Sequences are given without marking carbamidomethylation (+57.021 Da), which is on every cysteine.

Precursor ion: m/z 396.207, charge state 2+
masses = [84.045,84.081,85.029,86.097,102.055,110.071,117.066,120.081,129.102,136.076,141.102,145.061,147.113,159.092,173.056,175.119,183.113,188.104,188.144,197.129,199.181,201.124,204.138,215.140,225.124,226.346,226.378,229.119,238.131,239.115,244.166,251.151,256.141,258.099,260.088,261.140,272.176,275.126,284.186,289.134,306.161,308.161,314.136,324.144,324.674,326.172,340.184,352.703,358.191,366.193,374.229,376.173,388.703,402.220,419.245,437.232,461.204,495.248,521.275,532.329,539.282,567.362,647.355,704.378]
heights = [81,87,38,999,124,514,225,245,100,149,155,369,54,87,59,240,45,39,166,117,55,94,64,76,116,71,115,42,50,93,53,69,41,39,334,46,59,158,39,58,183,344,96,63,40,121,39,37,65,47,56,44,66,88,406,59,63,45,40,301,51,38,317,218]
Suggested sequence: SGDLLMR
Reliability: very strong
Formula: C32H58N10O11S | Calculated mass: 790.4007 Da | Bond coverage: 6 of 6 | Protein match: Pleckstrin homology domain-containing family A member 2 (PLEKHA2, Q9HB19) | Protein positions: 257-263 | Measured neutral mass: 790.399 Da | Order taken from the database: none
Peak assignments:
L/I immonium 86.097
a2 117.066
b2 145.061
int(GD) 173.056
y1 175.119
int(DL-CO) 201.124
int(DL) 229.119
b3 260.088
y2-NH3 289.134
y2 306.161
y3-NH3 402.220
y3 419.245
y4 532.329
y5 647.355
y6 704.378

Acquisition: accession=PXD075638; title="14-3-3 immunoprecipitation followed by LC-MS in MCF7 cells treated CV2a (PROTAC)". Taxon: Homo sapiens. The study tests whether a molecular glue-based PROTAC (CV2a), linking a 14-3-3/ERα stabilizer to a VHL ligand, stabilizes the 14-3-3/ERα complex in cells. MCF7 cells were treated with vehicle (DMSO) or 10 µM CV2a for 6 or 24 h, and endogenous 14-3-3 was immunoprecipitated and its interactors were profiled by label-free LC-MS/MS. The sample: strain: MCF7; material: cells; extract: pan-14-3-3 immunoprecipitation. Peptides were produced with trypsin as the protease. Recorded with HCD fragmentation (instrument: Orbitrap Exploris 480).